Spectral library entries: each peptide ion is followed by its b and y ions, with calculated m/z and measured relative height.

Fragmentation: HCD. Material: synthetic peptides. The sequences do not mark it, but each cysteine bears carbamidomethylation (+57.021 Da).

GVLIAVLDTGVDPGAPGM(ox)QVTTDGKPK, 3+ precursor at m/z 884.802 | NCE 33
[750.380 1.00] y15^2
[270.181 0.94] b3
[1274.641 0.78] y12
[637.824 0.63] y12^2
[1499.752 0.54] y15
[244.166 0.48] y2
[454.302 0.39] b5
[553.371 0.30] b6
[746.404 0.28] y7
[429.282 0.28] y4
[157.097 0.25] b2
[383.265 0.25] b4
[885.938 0.23] y18^2
[147.113 0.15] y1
[845.473 0.14] y8
[973.531 0.10] y9
[673.343 0.10] y13^2
[807.893 0.09] y16^2
[1402.699 0.09] y14
[645.357 0.09] y6
[1614.779 0.09] y16
[1050.518 0.08] y21^2
[1345.678 0.08] y13
[1177.588 0.08] y11
[993.975 0.06] y20^2
[544.309 0.05] y5
[857.427 0.05] y17^2
[666.455 0.04] b7

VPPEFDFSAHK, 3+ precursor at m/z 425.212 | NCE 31
[197.128 1.00] b2
[147.113 0.48] y1
[539.254 0.22] y9^2
[442.241 0.17] y4
[589.309 0.12] y5
[284.172 0.11] y2
[587.780 0.10] y10^2
[295.158 0.09] y5^2
[851.405 0.08] y7
[980.447 0.05] y8
[221.624 0.04] y4^2
[355.209 0.04] y3
[570.292 0.03] b5
[685.319 0.03] b6
[294.181 0.03] b3
[178.108 0.02] y3^2
[1077.500 0.01] y9
[990.457 0.01] b9

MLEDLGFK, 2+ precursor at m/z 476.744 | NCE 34
[147.113 1.00] y1
[708.356 0.83] y6
[464.287 0.74] y4
[821.440 0.48] y7
[351.203 0.46] y3
[579.314 0.40] y5
[294.181 0.35] y2
[245.132 0.10] b2

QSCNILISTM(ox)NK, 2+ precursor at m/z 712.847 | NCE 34
[596.271 1.00] y5
[147.113 0.97] y1
[822.439 0.79] y7
[709.355 0.70] y6
[261.156 0.36] y2
[408.191 0.34] y3
[509.239 0.32] y4
[935.523 0.18] y8
[216.098 0.17] b2

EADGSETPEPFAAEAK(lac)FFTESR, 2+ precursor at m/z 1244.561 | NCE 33
[1572.769 1.00] y13
[1798.865 0.82] y15
[1257.611 0.51] y10
[786.378 0.35] y6
[1057.531 0.35] y8
[262.151 0.35] y2
[1328.648 0.35] y11
[639.310 0.29] y5
[1186.574 0.28] y9
[492.241 0.25] y4
[986.494 0.22] y7
[391.194 0.12] y3
[690.258 0.12] b7
[175.119 0.09] y1
[1475.717 0.08] y12
[201.087 0.08] b2
[786.888 0.07] y13^2
[1899.912 0.06] y16
[1701.812 0.06] y14
[316.114 0.06] b3
[460.167 0.04] b5

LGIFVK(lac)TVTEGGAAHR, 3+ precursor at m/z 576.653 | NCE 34
[798.385 1.00] y8
[568.295 0.96] y6
[998.501 0.72] y10
[697.338 0.50] y7
[175.119 0.43] y1
[897.454 0.42] y9
[599.812 0.26] y11^2
[1198.617 0.24] y11
[284.197 0.23] b3
[511.274 0.23] y5
[171.113 0.20] b2
[312.178 0.10] y2
[722.881 0.10] y13^2
[649.347 0.09] y12^2
[431.265 0.08] b4
[454.252 0.08] y4
[399.696 0.07] y8^2
[530.334 0.06] b5
[831.497 0.05] b7
[1297.686 0.04] y12
[416.252 0.03] b7^2
[156.593 0.03] y2^2

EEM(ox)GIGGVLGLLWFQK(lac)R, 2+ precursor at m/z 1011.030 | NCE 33
[1445.826 1.00] y12
[1119.631 0.77] y8
[1232.715 0.65] y9
[836.441 0.45] y5
[949.525 0.37] y6
[175.119 0.27] y1
[650.362 0.25] y4
[1388.805 0.23] y11
[503.294 0.15] y3
[1062.609 0.14] y7
[375.235 0.13] y2
[1331.783 0.12] y10
[259.092 0.10] b2
[463.149 0.09] b4
[1615.932 0.09] y14
[406.128 0.06] b3
[1558.910 0.06] y13
[789.345 0.05] b8

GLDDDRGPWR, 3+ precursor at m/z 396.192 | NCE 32
[508.731 1.00] y8^2
[393.704 0.34] y6^2
[451.217 0.22] y7^2
[336.190 0.13] y5^2
[171.113 0.08] b2
[175.119 0.08] y1
[515.273 0.04] y4
[458.251 0.01] y3
[565.273 0.01] y9^2
[286.140 0.01] b3
[361.198 0.01] y2
[229.629 0.01] y3^2
[401.167 0.01] b4
[516.194 0.01] b5
[258.140 0.01] y4^2
[671.374 0.01] y5

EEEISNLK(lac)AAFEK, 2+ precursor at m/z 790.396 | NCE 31
[1079.573 1.00] y9
[565.298 0.62] y5
[388.135 0.54] b3
[259.092 0.48] b2
[765.414 0.37] y6
[147.113 0.33] y1
[494.261 0.32] y4
[992.541 0.32] y8
[878.498 0.25] y7
[1192.657 0.22] y10
[276.155 0.22] y2
[423.224 0.19] y3
[1321.700 0.15] y11
[501.219 0.06] b4
[702.294 0.04] b6
[1304.637 0.03] b11
[383.211 0.03] y6^2
[1086.531 0.02] b9
[588.251 0.02] b5
[725.875 0.01] y12^2
[540.290 0.01] y9^2

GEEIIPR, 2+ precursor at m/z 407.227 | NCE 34
[272.172 1.00] y2
[627.382 0.83] y5
[498.340 0.67] y4
[187.071 0.63] b2
[385.256 0.53] y3
[175.119 0.45] y1
[316.114 0.15] b3
[429.198 0.01] b4

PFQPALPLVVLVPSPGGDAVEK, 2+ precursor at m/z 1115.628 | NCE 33
[956.468 1.00] y10
[373.187 0.99] b3
[245.128 0.45] b2
[772.384 0.42] y8
[541.277 0.27] b5
[654.361 0.24] b6
[1055.537 0.22] y11
[1576.895 0.17] y16
[147.113 0.10] y1
[1168.621 0.09] y12
[446.261 0.08] y4
[470.240 0.07] b4
[859.416 0.06] y9
[1267.689 0.05] y13
[276.155 0.04] y2

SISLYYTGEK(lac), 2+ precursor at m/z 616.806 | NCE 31
[201.123 1.00] b2
[1032.488 0.92] y8
[832.372 0.68] y6
[405.198 0.39] y3
[506.246 0.38] y4
[669.309 0.35] y5
[288.155 0.24] b3
[945.456 0.16] y7
[348.177 0.11] y2
[727.366 0.07] b6
[573.290 0.06] y9^2
[1014.478 0.04] b9
[473.232 0.03] y7^2
[401.239 0.02] b4
[885.435 0.01] b8
[828.414 0.01] b7
[416.690 0.01] y6^2
[1145.573 0.01] y9

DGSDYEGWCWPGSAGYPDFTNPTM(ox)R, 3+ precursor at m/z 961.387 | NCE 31
[1094.494 1.00] y9
[547.750 0.53] y9^2
[520.255 0.43] y4
[375.115 0.29] b4
[634.298 0.27] y5
[882.414 0.18] y7
[813.865 0.17] y15^2
[735.345 0.12] y6
[997.441 0.12] y8
[260.088 0.10] b3
[538.178 0.09] b5
[175.119 0.08] y1
[906.904 0.07] y16^2
[317.652 0.06] y5^2
[910.321 0.05] b8
[1314.578 0.05] y11
[724.242 0.03] b7
[1385.615 0.03] y12
[657.793 0.03] y11^2
[173.056 0.03] b2
[1625.596 0.02] b15
[212.105 0.01] y3^2